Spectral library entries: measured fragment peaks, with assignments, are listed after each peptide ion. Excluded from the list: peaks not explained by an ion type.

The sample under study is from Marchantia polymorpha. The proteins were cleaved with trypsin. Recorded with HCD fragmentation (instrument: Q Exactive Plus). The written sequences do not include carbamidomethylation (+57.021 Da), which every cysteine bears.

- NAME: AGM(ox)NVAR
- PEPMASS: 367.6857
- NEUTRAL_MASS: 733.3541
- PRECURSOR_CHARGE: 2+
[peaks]
459.266=100 y4
175.119=93 y1
246.155=60 y2
300.166=34 y6-CH4SO(2+)
101.071=34 a2
129.066=32 b2
599.325=25 y6-CH4SO
345.223=24 y3
542.305=22 y5-CH4SO
112.087=21 imm R-NH3
606.300=21 y5
335.684=20 precursor-CH4SO(2+)
663.323=20 y6
158.092=18 y1-NH3
303.655=18 y5(2+)
229.129=13 y2-NH3
332.165=13 y6(2+)
Reliability: confident

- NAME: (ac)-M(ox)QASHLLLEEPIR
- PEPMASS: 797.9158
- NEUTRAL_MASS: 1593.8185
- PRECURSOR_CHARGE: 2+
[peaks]
765.916=100 precursor-CH4SO(2+)
869.507=30 y7
982.590=21 y8
385.255=18 y3
1206.681=18 y10
756.424=17 y6
514.297=15 y4
1119.649=14 y9
190.053=12 b1
318.111=12 b2
643.339=12 y5
560.329=11 y9(2+)
200.102=11 internal QA
1277.723=9 y11
613.239=8 b5
175.119=8 y1
726.323=8 b6
694.385=8 y12-H2O(2+)
389.148=7 b3
603.845=7 y10(2+)
788.910=7 precursor-H2O(2+)
839.406=7 b7
662.321=6 b6-CH4SO
254.113=6 b2-CH4SO
325.151=6 b3-CH4SO
703.391=6 y12(2+)
549.242=5 b5-CH4SO
368.228=5 y3-NH3
101.071=5 imm Q
775.408=5 b7-CH4SO
595.228=5 b5-H2O
1210.577=5 b10
110.071=4 imm H
1405.768=4 y12
639.367=4 y11(2+)
585.242=3 a5
952.497=3 b8
1017.538=3 b9-CH4SO
888.488=3 b8-CH4SO
1146.573=3 b10-CH4SO
287.134=3 internal QAS
476.183=2 b4
Reliability: confident

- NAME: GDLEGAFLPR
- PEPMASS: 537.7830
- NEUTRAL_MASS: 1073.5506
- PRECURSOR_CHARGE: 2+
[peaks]
660.381=100 y6
789.423=45 y7
532.323=28 y4
272.171=26 y2
286.139=18 b3
243.134=16 internal LE
385.255=13 y3
603.360=11 y5
255.145=10 y2-NH3
215.138=10 internal LE-CO
771.410=6 y7-H2O
175.118=6 y1
173.056=5 b2
201.123=5 internal DL-CO
258.144=5 a3
902.504=5 y8
415.180=4 b4
120.081=4 imm F
276.134=3 internal GAF
300.154=3 internal LEG
229.117=3 internal DL
102.055=2 imm E
528.777=2 precursor-H2O(2+)
145.060=2 a2
442.750=2 y8-H2O(2+)
368.226=2 y3-NH3
371.192=2 internal LEGA
268.128=1 b3-H2O
389.215=1 internal GAFL
525.227=1 b6-H2O
358.161=1 internal DLE
258.108=1 internal EGA
187.070=1 internal EG
Reliability: confident

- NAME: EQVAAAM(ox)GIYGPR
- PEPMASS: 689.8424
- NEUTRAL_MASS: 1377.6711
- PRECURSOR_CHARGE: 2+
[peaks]
258.109=100 b2
240.098=93 b2-H2O
1022.508=88 y10
339.166=84 b3-H2O
880.432=78 y8
951.475=66 y9
958.514=61 y10-CH4SO
175.118=56 y1
887.471=55 y9-CH4SO
662.361=50 y6
1121.583=46 y11
228.134=44 internal QV
816.440=44 y8-CH4SO
410.202=38 b4-H2O
329.192=38 y3
809.393=34 y7
357.178=33 b3
1057.575=30 y11-CH4SO
492.256=28 y4
200.139=27 internal QV-CO
102.055=22 a1
481.239=22 b5-H2O
143.117=15 internal VA-CO
171.113=15 internal VA
745.398=15 y7-CH4SO
241.083=14 b2-NH3
Reliability: confident

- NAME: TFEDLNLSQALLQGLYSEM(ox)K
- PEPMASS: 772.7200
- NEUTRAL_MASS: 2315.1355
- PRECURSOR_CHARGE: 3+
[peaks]
120.080=100 imm F
221.127=86 a2
843.383=76 y7
249.122=42 b2
779.388=41 y7-CH4SO
510.220=39 y4
673.279=38 y5
1084.523=36 y9
954.414=36 y8-NH3
971.436=33 y8
101.071=32 imm Q
1119.509=26 b10
294.144=23 y2
136.075=21 imm Y
609.285=17 y5-CH4SO
720.315=17 b6
1020.519=17 y9-CH4SO
477.223=17 y8-H2O(2+)
907.441=16 y8-CH4SO
147.111=16 y1
833.391=16 b7
216.096=15 internal SQ
242.148=14 internal LQ
129.102=14 y1-H2O
606.276=12 b5
299.169=12 internal LQG
1102.488=12 b10-NH3
102.055=11 imm E
227.173=11 internal LL
1049.484=11 b9 iso1
1048.484=10 b9
786.360=10 y6
287.134=9 internal SQA
423.186=9 y3
1031.447=9 b9-NH3
816.373=9 b7-NH3
329.180=8 internal LSQ
493.186=8 b4
405.176=8 y3-H2O
703.290=8 b6-NH3
Reliability: confident